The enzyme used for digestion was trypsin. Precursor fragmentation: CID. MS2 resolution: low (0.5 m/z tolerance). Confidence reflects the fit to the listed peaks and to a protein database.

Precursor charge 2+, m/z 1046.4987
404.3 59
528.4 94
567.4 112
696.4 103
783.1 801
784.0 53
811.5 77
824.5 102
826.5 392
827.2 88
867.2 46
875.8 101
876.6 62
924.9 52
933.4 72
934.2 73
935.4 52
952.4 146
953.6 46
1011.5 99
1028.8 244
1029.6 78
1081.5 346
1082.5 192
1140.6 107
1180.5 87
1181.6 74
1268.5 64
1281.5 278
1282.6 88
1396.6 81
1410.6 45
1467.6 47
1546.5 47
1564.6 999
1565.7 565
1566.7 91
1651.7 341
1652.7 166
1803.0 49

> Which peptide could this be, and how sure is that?
IIDVSPGETVEQQEYNDR [0.99]

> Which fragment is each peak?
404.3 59 y3
528.4 94 b5
567.4 112 y4
696.4 103 y5
783.1 801 y13^2+
784.0 53 ?
811.5 77 b8
824.5 102 y6
826.5 392 y14^2+
827.2 88 ?
867.2 46 y15-H2O^2+
875.8 101 y15^2+
876.6 62 ?
924.9 52 ?
933.4 72 y16^2+
934.2 73 ?
935.4 52 y7-NH3
952.4 146 y7
953.6 46 ?
1011.5 99 b10
1028.8 244 ?
1029.6 78 ?
1081.5 346 y8
1082.5 192 y8 isotope
1140.6 107 b11
1180.5 87 y9
1181.6 74 y9 isotope
1268.5 64 b12
1281.5 278 y10
1282.6 88 y10 isotope
1396.6 81 b13
1410.6 45 y11
1467.6 47 y12
1546.5 47 y13-H2O
1564.6 999 y13
1565.7 565 y13 isotope
1566.7 91 ?
1651.7 341 y14
1652.7 166 y14 isotope
1803.0 49 b16

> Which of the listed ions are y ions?
y3, y4, y5, y6, y7, y8, y9, y10, y11, y12, y13, y14, y15 and y16.